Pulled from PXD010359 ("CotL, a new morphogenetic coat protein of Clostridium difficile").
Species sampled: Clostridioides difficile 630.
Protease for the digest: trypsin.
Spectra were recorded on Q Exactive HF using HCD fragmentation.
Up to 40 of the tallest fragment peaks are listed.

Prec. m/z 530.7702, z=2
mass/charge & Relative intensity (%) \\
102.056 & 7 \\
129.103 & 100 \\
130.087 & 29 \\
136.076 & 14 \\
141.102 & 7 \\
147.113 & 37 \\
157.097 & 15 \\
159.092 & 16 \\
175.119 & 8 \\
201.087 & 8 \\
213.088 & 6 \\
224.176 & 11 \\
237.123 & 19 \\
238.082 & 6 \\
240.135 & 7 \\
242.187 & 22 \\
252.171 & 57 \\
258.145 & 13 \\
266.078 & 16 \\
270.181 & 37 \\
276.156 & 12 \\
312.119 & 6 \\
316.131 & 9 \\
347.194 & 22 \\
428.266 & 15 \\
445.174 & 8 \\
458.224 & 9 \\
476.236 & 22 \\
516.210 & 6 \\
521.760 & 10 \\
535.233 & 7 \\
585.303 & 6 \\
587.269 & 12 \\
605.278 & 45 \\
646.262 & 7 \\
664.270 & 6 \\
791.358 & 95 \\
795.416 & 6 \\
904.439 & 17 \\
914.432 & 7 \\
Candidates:
1. [+27.9949]-KLWEEAEK (confidence 90%)
Mods: formylation on the N-terminus; Molecular formula: C48H73N11O16; Calculated monoisotopic mass: 1059.5237 Da; Error: +2.0 ppm; Explained intensity: 83%; Bonds covered: 7 of 7; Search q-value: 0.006; Species: Clostridioides difficile
Assignments:
129.10	a1
791.36	y6
252.17	b2-H2O
605.28	y5
270.18	b2
147.11	y1
130.09	y1-NH3
242.19	a2
476.24	y4
347.19	y3
904.44	y7
159.09	Imm-W
157.10	b1
428.27	a3
258.15	y2-H2O
276.16	y2
587.27	y5-H2O
521.76	precursor-H2O++
316.13	internal-WE
458.22	y4-H2O
201.09	internal-EA
445.17	internal-WEE
102.06	Imm-E
914.43	b7
516.21	internal-WEEA
585.30	b4